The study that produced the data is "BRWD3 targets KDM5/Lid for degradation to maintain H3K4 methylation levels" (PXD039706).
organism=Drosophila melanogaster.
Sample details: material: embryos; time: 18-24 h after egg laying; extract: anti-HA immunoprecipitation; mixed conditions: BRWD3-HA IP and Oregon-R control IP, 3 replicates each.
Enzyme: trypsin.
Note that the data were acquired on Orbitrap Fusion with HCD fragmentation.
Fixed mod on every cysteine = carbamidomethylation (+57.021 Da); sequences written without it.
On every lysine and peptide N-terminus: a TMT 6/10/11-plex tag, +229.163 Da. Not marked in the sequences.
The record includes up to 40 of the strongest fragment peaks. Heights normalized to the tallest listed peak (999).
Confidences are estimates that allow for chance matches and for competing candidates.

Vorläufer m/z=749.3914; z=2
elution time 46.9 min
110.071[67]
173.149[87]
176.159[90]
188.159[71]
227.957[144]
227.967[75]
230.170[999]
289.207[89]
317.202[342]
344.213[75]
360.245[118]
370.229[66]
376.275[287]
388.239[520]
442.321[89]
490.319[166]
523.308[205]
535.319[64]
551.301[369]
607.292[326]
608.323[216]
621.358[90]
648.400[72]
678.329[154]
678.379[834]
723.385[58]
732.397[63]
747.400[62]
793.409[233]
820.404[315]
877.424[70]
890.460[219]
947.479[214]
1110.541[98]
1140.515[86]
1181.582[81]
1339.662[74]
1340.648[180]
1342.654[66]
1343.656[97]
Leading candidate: SAYGPN(deam)GMNK - firm
Modified residues: deamidation on N6; Molecular formula: C59[13C]8H106N14[15N]2O20S; Explained intensity: 73%; Order not fixed by the main ion series: none
Matched peaks:
mz,ion
376.28,y1
490.32,y2
621.36,y3
678.38,y4
793.41,y5
890.46,y6
947.48,y7
1110.54,y8
1181.58,y9
317.20,b1
388.24,b2
551.30,b3
608.32,b4
820.40,b6
877.42,b7
370.23,b2-H2O
289.21,a1
360.25,a2
523.31,a3
230.17,intact tag